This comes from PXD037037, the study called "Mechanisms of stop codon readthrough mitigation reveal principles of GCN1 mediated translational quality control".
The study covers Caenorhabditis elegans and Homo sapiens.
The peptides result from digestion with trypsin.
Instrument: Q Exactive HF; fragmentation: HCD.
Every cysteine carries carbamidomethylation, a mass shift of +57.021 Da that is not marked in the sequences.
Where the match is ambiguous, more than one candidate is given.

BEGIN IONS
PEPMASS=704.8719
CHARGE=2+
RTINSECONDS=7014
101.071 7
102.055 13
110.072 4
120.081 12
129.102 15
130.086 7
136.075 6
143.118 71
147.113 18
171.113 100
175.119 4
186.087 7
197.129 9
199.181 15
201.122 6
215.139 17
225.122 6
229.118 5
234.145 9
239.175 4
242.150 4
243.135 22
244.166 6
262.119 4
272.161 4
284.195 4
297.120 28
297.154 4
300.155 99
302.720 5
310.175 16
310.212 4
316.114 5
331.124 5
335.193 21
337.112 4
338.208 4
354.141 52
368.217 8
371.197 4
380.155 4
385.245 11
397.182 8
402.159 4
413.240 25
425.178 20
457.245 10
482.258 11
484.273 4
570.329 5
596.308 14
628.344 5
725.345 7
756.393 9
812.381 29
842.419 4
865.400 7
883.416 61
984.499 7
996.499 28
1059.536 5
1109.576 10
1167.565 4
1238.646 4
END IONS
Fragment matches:
m/z 147.11: y1+
m/z 234.15: y2+
m/z 335.19: y3+
m/z 482.26: y4+
m/z 596.31: y5+
m/z 725.35: y6+
m/z 812.38: y7+
m/z 883.42: y8+
m/z 996.50: y9+
m/z 1109.58: y10+
m/z 171.11: b2+
m/z 300.16: b3+
m/z 413.24: b4+
m/z 129.10: y1-H2O+
m/z 130.09: y1-NH3+
m/z 865.40: y8-H2O+
m/z 143.12: a2+
m/z 272.16: a3+
m/z 385.25: a4+
m/z 215.14: int(LE-CO)
m/z 225.12: int(LE-H2O)
m/z 243.14: int(LE)
m/z 262.12: int(NF)
m/z 331.12: int(SEN)
m/z 402.16: int(ASEN)
m/z 102.06: imm. E
m/z 120.08: imm. F
Peptide matches:
1. GLELIASENFTSK	confident, 99%
Modifications: none
Share of listed intensity explained: 67%
Protein match: Serine hydroxymethyltransferase (mel-32, P50432)
Taxon: Caenorhabditis elegans